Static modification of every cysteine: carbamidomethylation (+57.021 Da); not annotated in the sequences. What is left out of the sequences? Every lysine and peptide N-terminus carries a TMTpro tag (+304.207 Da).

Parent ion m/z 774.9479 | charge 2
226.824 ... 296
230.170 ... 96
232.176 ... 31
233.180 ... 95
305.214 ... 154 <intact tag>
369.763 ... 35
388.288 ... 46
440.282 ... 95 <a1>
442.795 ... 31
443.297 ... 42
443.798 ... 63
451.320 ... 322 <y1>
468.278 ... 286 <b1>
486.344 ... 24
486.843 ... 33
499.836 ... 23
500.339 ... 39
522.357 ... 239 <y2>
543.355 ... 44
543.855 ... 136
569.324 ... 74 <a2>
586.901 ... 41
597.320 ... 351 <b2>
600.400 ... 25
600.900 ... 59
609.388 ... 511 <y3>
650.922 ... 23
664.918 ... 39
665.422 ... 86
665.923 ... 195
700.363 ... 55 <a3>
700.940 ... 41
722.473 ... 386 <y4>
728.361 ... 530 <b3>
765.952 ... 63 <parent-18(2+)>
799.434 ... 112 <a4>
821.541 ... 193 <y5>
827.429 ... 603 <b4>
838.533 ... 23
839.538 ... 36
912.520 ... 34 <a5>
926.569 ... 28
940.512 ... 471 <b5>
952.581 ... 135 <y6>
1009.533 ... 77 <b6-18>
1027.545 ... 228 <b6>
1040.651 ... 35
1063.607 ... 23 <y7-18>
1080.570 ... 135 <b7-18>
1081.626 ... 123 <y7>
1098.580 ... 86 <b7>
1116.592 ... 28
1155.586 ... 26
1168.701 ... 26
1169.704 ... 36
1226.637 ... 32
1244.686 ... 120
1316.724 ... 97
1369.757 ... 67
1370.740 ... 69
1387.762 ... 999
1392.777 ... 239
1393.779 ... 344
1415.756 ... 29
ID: YEMVLSAK - 99%
Elemental formula: C58[13C]14H119N11[15N]4O19S | Theoretical neutral mass: 1547.8878 Da | Mass error: -4.3 ppm | Share of listed intensity explained: 58% | Bond coverage: 7 of 7 | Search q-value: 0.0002 | Source protein: Uncharacterized protein (Bd3355, Q6MI24) | Location: 595-602 | Precursor neutral mass: 1547.881 Da | Residues the ladder does not order: none

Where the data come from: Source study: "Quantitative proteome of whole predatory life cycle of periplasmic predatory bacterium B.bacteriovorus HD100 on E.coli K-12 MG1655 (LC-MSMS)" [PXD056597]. The sample is from Bdellovibrio bacteriovorus HD100. Proteins were subjected to digestion with trypsin. Spectra were acquired on Orbitrap Fusion Lumos.